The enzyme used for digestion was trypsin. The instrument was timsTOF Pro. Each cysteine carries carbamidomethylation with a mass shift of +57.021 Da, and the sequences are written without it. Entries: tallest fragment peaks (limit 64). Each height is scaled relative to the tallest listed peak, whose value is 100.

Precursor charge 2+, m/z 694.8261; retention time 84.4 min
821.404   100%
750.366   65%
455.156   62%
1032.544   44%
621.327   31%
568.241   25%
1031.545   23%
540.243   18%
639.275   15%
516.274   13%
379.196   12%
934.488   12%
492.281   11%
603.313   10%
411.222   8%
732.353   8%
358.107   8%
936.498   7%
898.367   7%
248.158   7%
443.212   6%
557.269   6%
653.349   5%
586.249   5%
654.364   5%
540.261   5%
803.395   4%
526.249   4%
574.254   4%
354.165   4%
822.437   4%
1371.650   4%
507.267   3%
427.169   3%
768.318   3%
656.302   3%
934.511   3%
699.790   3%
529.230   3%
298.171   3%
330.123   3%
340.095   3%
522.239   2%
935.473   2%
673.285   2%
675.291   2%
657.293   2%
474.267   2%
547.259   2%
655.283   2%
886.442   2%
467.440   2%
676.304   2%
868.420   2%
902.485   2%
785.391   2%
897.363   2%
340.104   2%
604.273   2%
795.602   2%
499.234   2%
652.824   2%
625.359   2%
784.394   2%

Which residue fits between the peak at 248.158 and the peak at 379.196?
The spacing of 131.038 matches methionine (M), whose residue mass is 131.040.

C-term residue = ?
Lysine, written K.

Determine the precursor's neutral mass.
Multiplying (m/z − 1.00728) by 2 gives a neutral mass of 1387.638 Da.

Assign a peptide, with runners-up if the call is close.
[Gln->pyro-Glu]-QMDPLAEELMTK (near certain, 99%)

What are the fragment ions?
248.16 y2
340.10 b3-H2O
358.11 b3
379.20 y3
411.22 int PLAE
443.21 int LAEE
455.16 b4
474.27 y4-H2O
492.28 y4
507.27 y9-H2O++
516.27 y9++
540.24 a5
540.26 int PLAEE
568.24 b5
603.31 y5-H2O
621.33 y5
639.28 b6
653.35 int PLAEEL
732.35 y6-H2O
750.37 y6
768.32 b7
803.40 y7-H2O
821.40 y7
897.36 b8
934.49 y8
1031.55 y9

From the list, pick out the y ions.
y2, y3, y4, y5, y6, y7, y8 and y9.